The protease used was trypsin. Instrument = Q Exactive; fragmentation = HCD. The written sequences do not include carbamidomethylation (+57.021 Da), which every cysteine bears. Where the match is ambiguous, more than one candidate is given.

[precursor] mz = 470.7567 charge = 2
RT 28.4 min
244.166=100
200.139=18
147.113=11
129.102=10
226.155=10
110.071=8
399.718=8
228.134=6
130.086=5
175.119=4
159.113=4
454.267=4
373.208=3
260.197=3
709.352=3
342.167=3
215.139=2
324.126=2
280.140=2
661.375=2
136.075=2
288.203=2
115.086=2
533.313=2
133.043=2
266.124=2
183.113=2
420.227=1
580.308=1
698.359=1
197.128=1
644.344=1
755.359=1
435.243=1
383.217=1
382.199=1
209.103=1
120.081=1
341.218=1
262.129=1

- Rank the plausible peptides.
  AAHQLCLK, 99%

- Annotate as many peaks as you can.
  147.113 (y(1)) | 260.197 (y(2)) | 420.227 (y(3)) | 533.313 (y(4)) | 661.375 (y(5)) | 399.718 (y(6)++) | 435.243 (y(7)++) | 280.140 (b(3)) | 129.102 (y(1)-H2O) | 130.086 (y(1)-NH3) | 644.344 (y(5)-NH3) | 262.129 (b(3)-H2O) | 115.086 (a(2)) | 110.071 (H immonium) | 133.043 (C(cam) immonium)